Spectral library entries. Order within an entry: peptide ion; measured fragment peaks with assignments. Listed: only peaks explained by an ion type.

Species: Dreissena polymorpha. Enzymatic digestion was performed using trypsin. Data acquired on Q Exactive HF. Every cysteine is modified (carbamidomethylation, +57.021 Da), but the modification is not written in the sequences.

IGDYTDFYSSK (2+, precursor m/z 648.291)
moz = 129.102, intensity = 100, assignment = y1-H2O
moz = 136.076, intensity = 78, assignment = Y immonium
moz = 120.081, intensity = 53, assignment = F immonium
moz = 321.176, intensity = 37, assignment = y3
moz = 286.140, intensity = 34, assignment = b3
moz = 1182.495, intensity = 33, assignment = y10
moz = 631.313, intensity = 29, assignment = y5
moz = 847.383, intensity = 29, assignment = y7
moz = 484.244, intensity = 27, assignment = y4
moz = 147.113, intensity = 26, assignment = y1
moz = 171.113, intensity = 24, assignment = b2
moz = 251.103, intensity = 20, assignment = internal YS
moz = 746.333, intensity = 18, assignment = y6
moz = 143.117, intensity = 17, assignment = a2
moz = 234.144, intensity = 16, assignment = y2
moz = 1010.437, intensity = 10, assignment = y8
moz = 1125.475, intensity = 10, assignment = y9
moz = 130.086, intensity = 9, assignment = y1-NH3
moz = 283.142, intensity = 9, assignment = internal FY-CO
moz = 380.147, intensity = 5, assignment = internal DYT
moz = 364.150, intensity = 5, assignment = internal TDF
moz = 173.056, intensity = 5, assignment = internal GD
moz = 311.142, intensity = 4, assignment = internal FY
moz = 426.165, intensity = 4, assignment = internal DFY
moz = 303.167, intensity = 4, assignment = y3-H2O
moz = 437.165, intensity = 3, assignment = internal GDYT
moz = 263.100, intensity = 3, assignment = internal DF
moz = 466.231, intensity = 3, assignment = y4-H2O
moz = 223.107, intensity = 3, assignment = internal YS-CO
moz = 346.141, intensity = 3, assignment = internal TDF-H2O
moz = 216.136, intensity = 3, assignment = y2-H2O
Probability: 0.99

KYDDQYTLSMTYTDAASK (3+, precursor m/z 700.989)
moz = 856.408, intensity = 100, assignment = y8
moz = 147.113, intensity = 99, assignment = y1
moz = 592.293, intensity = 88, assignment = y6
moz = 755.360, intensity = 80, assignment = y7
moz = 896.371, intensity = 71, assignment = b7-H2O
moz = 376.218, intensity = 64, assignment = y4
moz = 914.397, intensity = 57, assignment = b7
moz = 1074.469, intensity = 49, assignment = y10
moz = 305.181, intensity = 48, assignment = y3
moz = 237.123, intensity = 45, assignment = y5-H2O++
moz = 813.348, intensity = 45, assignment = b6
moz = 650.273, intensity = 44, assignment = b5
moz = 491.245, intensity = 44, assignment = y5
moz = 1096.501, intensity = 41, assignment = b9-H2O
moz = 987.440, intensity = 24, assignment = y9
moz = 258.109, intensity = 23, assignment = internal DAA
moz = 1027.484, intensity = 22, assignment = b8
moz = 234.144, intensity = 22, assignment = y2
moz = 838.398, intensity = 19, assignment = y8-H2O
moz = 216.136, intensity = 19, assignment = y2-H2O
moz = 1056.475, intensity = 19, assignment = y10-H2O
moz = 522.214, intensity = 17, assignment = b4
moz = 737.351, intensity = 17, assignment = y7-H2O
Probability: 0.99

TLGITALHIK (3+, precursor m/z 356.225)
moz = 187.144, intensity = 100, assignment = a2
moz = 143.118, intensity = 92, assignment = internal LG-CO
moz = 86.097, intensity = 66, assignment = L/I immonium
moz = 682.424, intensity = 23, assignment = y6
moz = 74.061, intensity = 21, assignment = y1++
moz = 110.072, intensity = 21, assignment = H immonium
moz = 251.150, intensity = 20, assignment = internal LH
moz = 423.234, intensity = 19, assignment = internal TALH
moz = 397.256, intensity = 14, assignment = y3
moz = 171.113, intensity = 13, assignment = internal LG
moz = 223.155, intensity = 10, assignment = internal LH-CO
moz = 322.187, intensity = 10, assignment = internal ALH
moz = 581.376, intensity = 8, assignment = y5
moz = 215.139, intensity = 8, assignment = b2
moz = 510.340, intensity = 7, assignment = y4
moz = 260.196, intensity = 7, assignment = y2
moz = 147.113, intensity = 6, assignment = y1
moz = 145.097, intensity = 6, assignment = internal TA-CO
moz = 84.081, intensity = 5, assignment = K-NH3 immonium
moz = 129.102, intensity = 5, assignment = y1-H2O
moz = 272.160, intensity = 4, assignment = b3
moz = 254.149, intensity = 4, assignment = b3-H2O
moz = 130.086, intensity = 4, assignment = y1-NH3
moz = 364.234, intensity = 4, assignment = internal LHI
moz = 173.092, intensity = 3, assignment = internal TA
moz = 341.716, intensity = 3, assignment = y6++
moz = 435.270, intensity = 2, assignment = internal ALHI
moz = 197.129, intensity = 2, assignment = b2-H2O
moz = 852.536, intensity = 2, assignment = y8
moz = 332.709, intensity = 1, assignment = y6-H2O++
Probability: 0.99

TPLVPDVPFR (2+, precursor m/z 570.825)
moz = 730.388, intensity = 100, assignment = y6
moz = 518.309, intensity = 83, assignment = y4
moz = 312.192, intensity = 65, assignment = b3
moz = 86.097, intensity = 63, assignment = L/I immonium
moz = 211.144, intensity = 29, assignment = internal PL
moz = 199.108, intensity = 23, assignment = b2
moz = 829.458, intensity = 18, assignment = y7
moz = 175.119, intensity = 17, assignment = y1
moz = 171.113, intensity = 17, assignment = a2
moz = 942.539, intensity = 15, assignment = y8
moz = 120.081, intensity = 15, assignment = F immonium
moz = 183.149, intensity = 14, assignment = internal PL-CO
moz = 402.213, intensity = 13, assignment = y3-NH3
moz = 411.261, intensity = 12, assignment = b4
moz = 605.326, intensity = 11, assignment = b6-H2O
moz = 383.266, intensity = 11, assignment = a4
moz = 294.182, intensity = 10, assignment = b3-H2O
moz = 419.240, intensity = 10, assignment = y3
moz = 310.212, intensity = 8, assignment = internal PLV
moz = 365.699, intensity = 8, assignment = y6++
moz = 713.359, intensity = 5, assignment = y6-NH3
moz = 245.128, intensity = 4, assignment = internal PF
moz = 633.334, intensity = 4, assignment = y5
moz = 393.249, intensity = 4, assignment = b4-H2O
moz = 312.156, intensity = 3, assignment = internal VPD
moz = 213.087, intensity = 3, assignment = internal PD
moz = 501.282, intensity = 2, assignment = y4-NH3
moz = 197.129, intensity = 1, assignment = internal VP
moz = 185.093, intensity = 1, assignment = internal PD-CO
moz = 1039.582, intensity = 1, assignment = y9
Probability: 0.99

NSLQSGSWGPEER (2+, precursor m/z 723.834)
moz = 1004.442, intensity = 100, assignment = y9
moz = 101.071, intensity = 55, assignment = Q immonium
moz = 587.277, intensity = 53, assignment = b6
moz = 1132.498, intensity = 49, assignment = y10
moz = 917.407, intensity = 44, assignment = b9
moz = 202.082, intensity = 44, assignment = b2
moz = 315.166, intensity = 38, assignment = b3
moz = 304.162, intensity = 35, assignment = y2
moz = 175.119, intensity = 33, assignment = y1
moz = 773.362, intensity = 26, assignment = y6
moz = 1115.483, intensity = 25, assignment = y10-NH3
moz = 297.156, intensity = 24, assignment = b3-H2O
moz = 860.394, intensity = 20, assignment = b8
moz = 174.087, intensity = 19, assignment = a2
moz = 530.255, intensity = 17, assignment = b5
moz = 1114.491, intensity = 12, assignment = y10-H2O
moz = 159.092, intensity = 11, assignment = W immonium
moz = 298.140, intensity = 10, assignment = b3-NH3
moz = 450.196, intensity = 9, assignment = y8-H2O++
moz = 433.204, intensity = 9, assignment = y3
moz = 1245.568, intensity = 8, assignment = y11
moz = 184.072, intensity = 5, assignment = b2-H2O
moz = 570.253, intensity = 5, assignment = b6-NH3
moz = 558.248, intensity = 4, assignment = y10-NH3++
moz = 287.170, intensity = 3, assignment = a3
Probability: 0.99